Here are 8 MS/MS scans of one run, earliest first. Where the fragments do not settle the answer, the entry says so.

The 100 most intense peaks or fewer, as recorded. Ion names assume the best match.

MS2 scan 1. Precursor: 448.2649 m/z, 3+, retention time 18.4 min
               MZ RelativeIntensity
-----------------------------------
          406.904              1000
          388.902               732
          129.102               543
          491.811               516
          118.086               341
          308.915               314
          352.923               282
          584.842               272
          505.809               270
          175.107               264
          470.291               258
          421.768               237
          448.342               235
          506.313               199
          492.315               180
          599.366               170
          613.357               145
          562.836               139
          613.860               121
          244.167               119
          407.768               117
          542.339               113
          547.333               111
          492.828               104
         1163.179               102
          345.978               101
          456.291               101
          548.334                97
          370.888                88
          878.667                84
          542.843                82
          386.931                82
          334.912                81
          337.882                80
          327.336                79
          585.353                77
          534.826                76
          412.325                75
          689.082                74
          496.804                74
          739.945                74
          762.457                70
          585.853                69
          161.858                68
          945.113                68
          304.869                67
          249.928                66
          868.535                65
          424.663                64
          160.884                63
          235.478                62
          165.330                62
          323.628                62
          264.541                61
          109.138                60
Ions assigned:
118.09,y1 +V
175.11,y2 +G
421.77,b8^2
470.29,b9^2 +P
505.81,b10^2 +A
584.84,b12^2 +TG
613.36,b13^2 +G
496.80,b10-H2O^2
547.33,b11-H2O^2
506.31,b10^2+i
613.86,b13^2+i
Top candidate: TKVARKSAPATGGV
P(correct): 0.90

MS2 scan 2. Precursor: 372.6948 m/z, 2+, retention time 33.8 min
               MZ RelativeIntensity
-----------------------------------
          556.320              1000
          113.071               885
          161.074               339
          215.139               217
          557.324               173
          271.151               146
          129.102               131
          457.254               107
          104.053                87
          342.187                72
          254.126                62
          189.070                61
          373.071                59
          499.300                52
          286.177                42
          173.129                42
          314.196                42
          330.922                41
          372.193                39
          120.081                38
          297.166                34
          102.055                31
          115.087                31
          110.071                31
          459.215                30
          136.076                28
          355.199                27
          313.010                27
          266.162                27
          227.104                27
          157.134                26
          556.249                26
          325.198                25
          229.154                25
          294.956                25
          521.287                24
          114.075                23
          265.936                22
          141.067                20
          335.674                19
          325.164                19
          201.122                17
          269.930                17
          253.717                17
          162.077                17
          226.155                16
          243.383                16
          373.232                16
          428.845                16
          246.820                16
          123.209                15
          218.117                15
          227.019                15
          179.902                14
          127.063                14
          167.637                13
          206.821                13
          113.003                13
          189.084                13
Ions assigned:
215.14,y2 +PV
286.18,y3 +A
499.30,y5 +GR
556.32,y6 +G
189.07,b2 +GM
459.22,b5 +GGR
335.67,y7-NH3^2
161.07,a2
271.15,int(GGR)
325.20,int(RAP)
342.19,int(GGRA)
104.05,imm M
162.08,a2+i
557.32,y6+i
Top candidate: GMGGRAPV
P(correct): 0.70

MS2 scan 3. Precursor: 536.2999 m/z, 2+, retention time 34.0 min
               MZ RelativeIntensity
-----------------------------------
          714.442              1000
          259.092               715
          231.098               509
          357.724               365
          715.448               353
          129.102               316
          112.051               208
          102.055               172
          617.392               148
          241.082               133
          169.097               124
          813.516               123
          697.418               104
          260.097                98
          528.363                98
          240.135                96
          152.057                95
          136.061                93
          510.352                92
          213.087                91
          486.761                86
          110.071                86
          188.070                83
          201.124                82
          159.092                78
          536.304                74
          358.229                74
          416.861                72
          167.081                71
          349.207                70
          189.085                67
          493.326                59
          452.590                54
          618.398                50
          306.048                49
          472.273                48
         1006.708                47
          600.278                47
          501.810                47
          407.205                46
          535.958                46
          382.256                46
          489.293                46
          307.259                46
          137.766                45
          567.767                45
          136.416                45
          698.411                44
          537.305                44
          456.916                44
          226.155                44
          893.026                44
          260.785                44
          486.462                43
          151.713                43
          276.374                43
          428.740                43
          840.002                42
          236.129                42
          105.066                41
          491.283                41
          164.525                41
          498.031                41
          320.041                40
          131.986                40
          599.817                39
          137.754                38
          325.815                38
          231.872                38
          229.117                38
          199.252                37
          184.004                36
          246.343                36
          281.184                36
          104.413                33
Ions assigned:
489.29,y3 +RKW
617.39,y4 +K
714.44,y5 +P
357.72,y5^2
813.52,y6 +V
259.09,b2 +EE
697.42,y5-NH3
349.21,y5-NH3^2
241.08,b2-H2O
102.06,a1
231.10,a2
536.30,p^2
201.12,int(EV-CO)
226.16,int(PK)
229.12,int(EV)
382.26,int(PKR)
510.35,int(PKRK)
159.09,imm W
260.10,b2+i
358.23,y5^2+i
618.40,y4+i
715.45,y5+i
Top candidate: EEVPKRKW
P(correct): 0.90

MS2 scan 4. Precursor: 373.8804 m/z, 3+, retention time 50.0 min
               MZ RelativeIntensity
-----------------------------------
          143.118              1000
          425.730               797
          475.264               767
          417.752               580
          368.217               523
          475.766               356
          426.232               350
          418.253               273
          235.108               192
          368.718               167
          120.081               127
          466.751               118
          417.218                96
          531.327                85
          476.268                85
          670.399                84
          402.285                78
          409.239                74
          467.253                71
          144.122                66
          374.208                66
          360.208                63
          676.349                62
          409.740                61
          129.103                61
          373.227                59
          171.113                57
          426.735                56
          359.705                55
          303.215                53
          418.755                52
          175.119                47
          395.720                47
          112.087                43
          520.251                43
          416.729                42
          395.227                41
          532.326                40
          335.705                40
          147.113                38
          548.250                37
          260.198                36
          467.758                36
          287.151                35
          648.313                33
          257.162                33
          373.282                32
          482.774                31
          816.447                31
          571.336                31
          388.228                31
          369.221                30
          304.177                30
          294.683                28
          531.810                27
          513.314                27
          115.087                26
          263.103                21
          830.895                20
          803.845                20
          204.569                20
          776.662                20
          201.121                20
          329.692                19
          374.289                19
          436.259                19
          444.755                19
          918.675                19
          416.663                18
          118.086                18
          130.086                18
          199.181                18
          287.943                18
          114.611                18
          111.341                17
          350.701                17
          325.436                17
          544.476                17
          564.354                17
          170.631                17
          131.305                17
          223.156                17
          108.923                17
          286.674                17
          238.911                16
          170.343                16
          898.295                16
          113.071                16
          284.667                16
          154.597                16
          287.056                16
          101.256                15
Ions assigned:
118.09,y1 +V
402.29,y3 +KR
531.33,y4 +E
417.75,y6^2 +FR
475.26,y7^2 +D
531.81,y8^2 +I
171.11,b2 +GI
257.16,y2-NH3
513.31,y4-H2O
670.40,y5-NH3
335.71,y5-NH3^2
409.24,y6-NH3^2
466.75,y7-NH3^2
143.12,a2
235.11,int(DF-CO)
263.10,int(DF)
304.18,int(FR)
548.25,int(DFRE)
112.09,imm R-NH3
120.08,imm F
144.12,a2+i
409.74,y6-NH3^2+i
418.25,y6^2+i
418.76,y6^2+2i
467.25,y7-NH3^2+i
467.76,y7-NH3^2+2i
475.77,y7^2+i
476.27,y7^2+2i
532.33,y4+i
Top candidate: GIDFREKRV
P(correct): 0.98

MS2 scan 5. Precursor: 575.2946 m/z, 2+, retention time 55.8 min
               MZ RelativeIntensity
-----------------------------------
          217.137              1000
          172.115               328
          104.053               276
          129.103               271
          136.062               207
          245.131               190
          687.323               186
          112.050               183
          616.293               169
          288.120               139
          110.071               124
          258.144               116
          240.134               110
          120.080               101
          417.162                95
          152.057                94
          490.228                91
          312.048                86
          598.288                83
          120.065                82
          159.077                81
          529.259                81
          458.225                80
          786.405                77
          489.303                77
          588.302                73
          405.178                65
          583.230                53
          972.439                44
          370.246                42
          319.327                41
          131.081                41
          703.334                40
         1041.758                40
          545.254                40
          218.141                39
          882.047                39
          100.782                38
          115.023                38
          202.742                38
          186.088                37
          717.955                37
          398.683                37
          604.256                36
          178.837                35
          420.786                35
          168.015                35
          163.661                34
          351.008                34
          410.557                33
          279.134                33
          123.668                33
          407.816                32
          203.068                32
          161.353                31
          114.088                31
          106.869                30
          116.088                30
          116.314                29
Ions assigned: nothing assigned
Top candidate: none found

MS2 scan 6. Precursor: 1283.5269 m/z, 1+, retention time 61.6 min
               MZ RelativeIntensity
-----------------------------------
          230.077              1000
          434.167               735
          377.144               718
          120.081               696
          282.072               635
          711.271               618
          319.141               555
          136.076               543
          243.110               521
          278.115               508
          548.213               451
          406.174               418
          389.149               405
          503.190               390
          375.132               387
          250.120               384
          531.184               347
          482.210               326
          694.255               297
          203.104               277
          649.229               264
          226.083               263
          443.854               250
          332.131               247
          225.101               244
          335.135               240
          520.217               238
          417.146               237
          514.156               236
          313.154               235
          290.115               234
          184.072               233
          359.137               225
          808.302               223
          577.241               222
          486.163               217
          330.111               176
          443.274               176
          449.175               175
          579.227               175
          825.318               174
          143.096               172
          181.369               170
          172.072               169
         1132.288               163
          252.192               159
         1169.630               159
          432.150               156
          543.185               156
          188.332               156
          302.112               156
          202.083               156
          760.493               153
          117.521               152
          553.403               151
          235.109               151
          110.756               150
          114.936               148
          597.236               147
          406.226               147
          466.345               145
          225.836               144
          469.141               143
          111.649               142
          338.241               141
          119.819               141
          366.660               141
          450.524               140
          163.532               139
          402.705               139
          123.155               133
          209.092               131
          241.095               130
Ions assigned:
203.10,y2 +PS
230.08,b2 +ND
377.14,b3 +F
434.17,b4 +G
548.21,b5 +N
711.27,b6 +Y
825.32,b7 +N
313.15,y3-H2O
531.18,b5-NH3
694.26,b6-NH3
808.30,b7-NH3
202.08,a2
406.17,a4
520.22,a5
319.14,int(FGN)
335.14,int(GNY)
449.18,int(GNYN)
120.08,imm F
136.08,imm Y
Top candidate: NDFGNYNQQPS
P(correct): 0.95

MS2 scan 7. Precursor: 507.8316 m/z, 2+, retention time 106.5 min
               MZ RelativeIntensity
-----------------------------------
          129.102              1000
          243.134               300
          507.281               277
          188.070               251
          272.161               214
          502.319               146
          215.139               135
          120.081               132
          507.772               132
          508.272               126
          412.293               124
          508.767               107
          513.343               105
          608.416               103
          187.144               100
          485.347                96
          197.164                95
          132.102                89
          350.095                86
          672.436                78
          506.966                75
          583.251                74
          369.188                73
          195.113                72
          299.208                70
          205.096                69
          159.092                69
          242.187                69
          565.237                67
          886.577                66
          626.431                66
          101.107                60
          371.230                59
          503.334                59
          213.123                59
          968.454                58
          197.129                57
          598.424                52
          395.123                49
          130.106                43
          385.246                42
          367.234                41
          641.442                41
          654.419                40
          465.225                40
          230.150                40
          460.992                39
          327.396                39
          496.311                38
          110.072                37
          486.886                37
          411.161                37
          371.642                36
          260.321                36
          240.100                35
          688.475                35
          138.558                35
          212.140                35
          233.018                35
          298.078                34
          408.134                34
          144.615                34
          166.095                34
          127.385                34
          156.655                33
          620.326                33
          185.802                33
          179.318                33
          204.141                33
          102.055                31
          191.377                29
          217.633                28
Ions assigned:
132.10,y1 +L
502.32,y4 +KLE
672.44,y6 +GI
886.58,y8 +TL
230.15,b2 +KT
513.34,b5 +LGI
641.44,b6 +K
243.13,y2-H2O
299.21,y5-H2O^2
654.42,y6-H2O
212.14,b2-H2O
213.12,b2-NH3
496.31,b5-NH3
101.11,a1
485.35,a5
272.16,int(TLG)
371.23,int(KLE)
385.25,int(TLGI)
412.29,int(LGIK)
102.06,imm E
Top candidate: KTLGIKLEL
P(correct): 0.90

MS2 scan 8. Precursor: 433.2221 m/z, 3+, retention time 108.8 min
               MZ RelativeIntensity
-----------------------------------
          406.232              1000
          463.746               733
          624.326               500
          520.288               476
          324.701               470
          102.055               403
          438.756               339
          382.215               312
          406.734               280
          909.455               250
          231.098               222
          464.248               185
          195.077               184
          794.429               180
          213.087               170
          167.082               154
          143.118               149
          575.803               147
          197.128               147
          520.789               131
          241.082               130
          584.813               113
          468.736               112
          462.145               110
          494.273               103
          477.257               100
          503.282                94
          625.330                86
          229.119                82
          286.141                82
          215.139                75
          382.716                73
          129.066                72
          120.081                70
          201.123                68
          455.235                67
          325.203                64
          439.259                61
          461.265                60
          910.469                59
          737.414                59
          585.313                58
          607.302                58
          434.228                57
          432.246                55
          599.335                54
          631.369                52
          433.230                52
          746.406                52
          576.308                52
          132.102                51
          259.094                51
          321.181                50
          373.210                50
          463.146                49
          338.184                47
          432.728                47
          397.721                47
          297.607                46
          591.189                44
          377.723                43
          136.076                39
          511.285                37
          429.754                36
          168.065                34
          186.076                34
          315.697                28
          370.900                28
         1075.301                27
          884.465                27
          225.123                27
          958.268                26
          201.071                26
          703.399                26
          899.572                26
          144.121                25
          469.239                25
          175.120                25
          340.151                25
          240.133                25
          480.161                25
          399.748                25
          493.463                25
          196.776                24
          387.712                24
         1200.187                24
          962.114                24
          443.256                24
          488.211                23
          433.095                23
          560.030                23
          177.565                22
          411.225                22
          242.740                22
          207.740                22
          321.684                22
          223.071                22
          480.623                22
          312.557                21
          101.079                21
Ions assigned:
338.18,y2 +RY
321.18,y4^2 +FR
377.72,y5^2 +L
406.23,y6^2 +G
463.75,y7^2 +D
520.29,y8^2 +L
584.81,y9^2 +E
259.09,b2 +EE
477.26,y3-NH3
624.33,y4-NH3
737.41,y5-NH3
794.43,y6-NH3
397.72,y6-NH3^2
909.46,y7-NH3
455.24,y7-NH3^2
511.29,y8-H2O^2
575.80,y9-H2O^2
241.08,b2-H2O
102.06,a1
231.10,a2
201.12,int(LD-CO)
229.12,int(LD)
286.14,int(LDG)
120.08,imm F
136.08,imm Y
321.68,y4^2+i
406.73,y6^2+i
464.25,y7^2+i
520.79,y8^2+i
576.31,y9-H2O^2+i
585.31,y9^2+i
625.33,y4-NH3+i
Top candidate: EELDGLFRRY
P(correct): 0.99

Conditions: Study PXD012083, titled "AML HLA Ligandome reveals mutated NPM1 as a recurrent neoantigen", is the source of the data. The sample comes from Homo sapiens. Cell lysis, HLA class I capture with W6/32 or HLA-DR capture with L243 on Protein A Sepharose, acetic acid elution, MWCO filtration, C18 StageTip desalting; nanoLC-MS/MS on in-house C18 columns, Orbitrap Elite (patients) or Fusion Lumos (cell lines). The sample: material: peripheral blood mononuclear cells; clinical group: acute myeloid leukemia; extract: HLA-bound peptides (immunoprecipitation). The peptides under study were measured in the absence of a protease digestion step. Fragmented using HCD.